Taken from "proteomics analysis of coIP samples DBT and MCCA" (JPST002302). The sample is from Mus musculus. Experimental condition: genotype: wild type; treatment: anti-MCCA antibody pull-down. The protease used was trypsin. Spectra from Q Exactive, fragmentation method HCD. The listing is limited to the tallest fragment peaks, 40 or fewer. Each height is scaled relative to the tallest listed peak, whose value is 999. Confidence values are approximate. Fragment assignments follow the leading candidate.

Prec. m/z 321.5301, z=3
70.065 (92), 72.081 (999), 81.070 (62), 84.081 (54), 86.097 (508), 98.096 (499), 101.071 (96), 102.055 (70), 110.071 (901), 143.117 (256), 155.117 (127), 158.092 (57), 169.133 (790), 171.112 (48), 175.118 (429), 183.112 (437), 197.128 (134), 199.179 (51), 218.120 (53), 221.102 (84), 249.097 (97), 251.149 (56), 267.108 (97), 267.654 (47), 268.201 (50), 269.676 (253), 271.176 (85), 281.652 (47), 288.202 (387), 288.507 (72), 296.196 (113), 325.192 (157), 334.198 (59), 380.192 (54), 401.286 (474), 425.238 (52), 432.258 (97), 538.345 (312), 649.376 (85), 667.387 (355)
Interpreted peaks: Imm-V = 72.081, Imm-L/I = 86.097, a1+ = 98.096, Imm-E = 102.055, Imm-H = 110.071, GI-CO internal = 143.117, a2+ = 155.117, y1-NH3+ = 158.092, GI internal = 171.112, y1+ = 175.118, b2+ = 183.112, EH-H2O internal = 249.097, HL internal = 251.149, EH internal = 267.108, a3+ = 268.201, y4++ = 269.676, y2-NH3+ = 271.176, b5++ = 281.652, y2+ = 288.202, b3+ = 296.196, y5-H2O++ = 325.192, y5++ = 334.198, IEH internal = 380.192, y3+ = 401.286, b4+ = 425.238, y4+ = 538.345, y5-H2O+ = 649.376, y5+ = 667.387
Peptide call: (+26.02)-VGIEHLLR, probability 0.85
Intensity explained: 81%
Backbone bonds with an ion: 6 of 7
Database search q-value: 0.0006
Protein match: Collagen alpha-3(VI) chain (Col6a3, E9PWQ3)
Residues: 1718-1725
Taxon: Mus musculus
Observed mass: 961.568 Da